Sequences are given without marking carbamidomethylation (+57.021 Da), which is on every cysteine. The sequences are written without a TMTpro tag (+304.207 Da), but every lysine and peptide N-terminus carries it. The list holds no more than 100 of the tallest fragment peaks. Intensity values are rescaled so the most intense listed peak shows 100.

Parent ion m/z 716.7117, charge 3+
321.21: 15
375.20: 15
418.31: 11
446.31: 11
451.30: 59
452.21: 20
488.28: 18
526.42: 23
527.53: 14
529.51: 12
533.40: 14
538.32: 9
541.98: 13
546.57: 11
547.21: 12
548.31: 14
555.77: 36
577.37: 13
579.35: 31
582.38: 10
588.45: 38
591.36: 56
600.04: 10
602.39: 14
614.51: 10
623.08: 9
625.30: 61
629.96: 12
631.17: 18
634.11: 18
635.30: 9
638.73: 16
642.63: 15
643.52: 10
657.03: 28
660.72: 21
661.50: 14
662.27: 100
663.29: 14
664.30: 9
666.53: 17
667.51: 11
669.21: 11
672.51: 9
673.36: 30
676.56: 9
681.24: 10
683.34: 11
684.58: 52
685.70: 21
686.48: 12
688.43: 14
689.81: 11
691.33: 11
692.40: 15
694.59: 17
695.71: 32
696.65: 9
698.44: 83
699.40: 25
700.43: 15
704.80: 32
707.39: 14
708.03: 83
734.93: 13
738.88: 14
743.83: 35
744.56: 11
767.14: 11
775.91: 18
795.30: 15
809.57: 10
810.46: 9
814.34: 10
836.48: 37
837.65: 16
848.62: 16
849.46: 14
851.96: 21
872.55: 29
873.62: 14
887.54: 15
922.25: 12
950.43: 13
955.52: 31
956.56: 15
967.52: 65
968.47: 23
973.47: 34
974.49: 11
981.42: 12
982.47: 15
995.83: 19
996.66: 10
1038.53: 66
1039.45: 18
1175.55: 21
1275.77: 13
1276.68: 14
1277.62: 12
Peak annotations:
mz,ion
662.27,b3
1038.53,y9
967.52,y8
591.36,b8^2
588.45,y10^2
836.48,y7
555.77,b7^2
743.83,y13^2
973.47,b6
695.71,y12^2
955.52,b6-H2O
673.36,y6
872.55,b5
657.03,b9^2
968.47,y8 M+1
851.96,b12^2
1175.55,y10
1039.45,y9 M+1
837.65,y7 M+1
638.73,y11^2
887.54,b13^2
795.30,b11^2
956.56,b6-H2O M+1
375.20,y3
873.62,b5 M+1
663.29,b3 M+1
1276.68,y11
1277.62,y11 M+1
974.49,b6 M+1
446.31,y4
Match: NNEPLTHAMYNLASLR [0.99]
Precursor error: +0.7 ppm
Intensity explained: 41%
Bonds covered: 11 of 15
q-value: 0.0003
Taxon: Homo sapiens

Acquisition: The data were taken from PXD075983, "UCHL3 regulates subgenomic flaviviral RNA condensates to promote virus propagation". Taxonomy: Homo sapiens. Cleavage enzyme: trypsin. Data were collected with CID fragmentation on Q Exactive HF. Fragment tolerance: 0.5 m/z.